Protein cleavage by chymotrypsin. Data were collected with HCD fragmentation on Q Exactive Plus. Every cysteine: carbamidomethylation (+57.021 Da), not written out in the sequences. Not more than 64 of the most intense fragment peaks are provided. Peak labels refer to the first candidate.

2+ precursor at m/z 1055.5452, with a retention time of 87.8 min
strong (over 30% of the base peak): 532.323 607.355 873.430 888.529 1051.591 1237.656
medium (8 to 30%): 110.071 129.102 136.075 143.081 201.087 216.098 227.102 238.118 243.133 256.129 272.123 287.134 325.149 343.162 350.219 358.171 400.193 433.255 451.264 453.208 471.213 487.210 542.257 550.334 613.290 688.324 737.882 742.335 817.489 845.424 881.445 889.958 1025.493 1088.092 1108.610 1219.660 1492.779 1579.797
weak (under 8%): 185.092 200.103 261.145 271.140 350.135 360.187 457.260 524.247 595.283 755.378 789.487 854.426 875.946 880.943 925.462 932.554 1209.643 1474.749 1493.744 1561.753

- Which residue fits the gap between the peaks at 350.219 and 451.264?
  It works out to 101.045, which fits threonine (T) (residue mass 101.048).

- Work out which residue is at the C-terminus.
  Residue: leucine or isoleucine (L/I).

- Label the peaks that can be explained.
  261.145 = y2 +EL; 873.430 = y9; 350.219 = b3 +VIH; 451.264 = b4 +T; 550.334 = b5 +V; 607.355 = b6 +G; 817.489 = b8 +PI; 888.529 = b9 +A; 1051.591 = b10 +Y; 1108.610 = b11 +G; 1237.656 = b12 +E; 1492.779 = b15 +PSA; 1579.797 = b16 +S; 854.426 = b17^2+ +Q; 889.958 = b18^2+ +A; 243.133 = y2-H2O; 433.255 = b4-H2O; 532.323 = b5-H2O; 1474.749 = b15-H2O; 737.882 = b15-H2O^2+; 845.424 = b17-H2O^2+; 880.943 = b18-H2O^2+; 881.445 = b18-NH3^2+; 143.081 = internal AA; 185.092 = internal PS; 200.103 = internal QA; 201.087 = internal AE; 216.098 = internal SQ; 227.102 = internal EP; 238.118 = internal PSA-H2O; 256.129 = internal PSA; 271.140 = internal QAA; 272.123 = internal AAE; 287.134 = internal ASQ; 343.162 = internal PSAS; 350.135 = internal YGE; 358.171 = internal ASQA; 542.257 = internal PSASQA; 110.071 = immonium H; 136.075 = immonium Y

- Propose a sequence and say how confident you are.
  1. VIHTVGPIAYGEPSASQAAEL, 99%

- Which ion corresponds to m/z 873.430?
  That peak, m/z 873.430, is y9: the last 9 residues (PSASQAAEL), charge 1+.

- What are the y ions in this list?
  y2 and y9.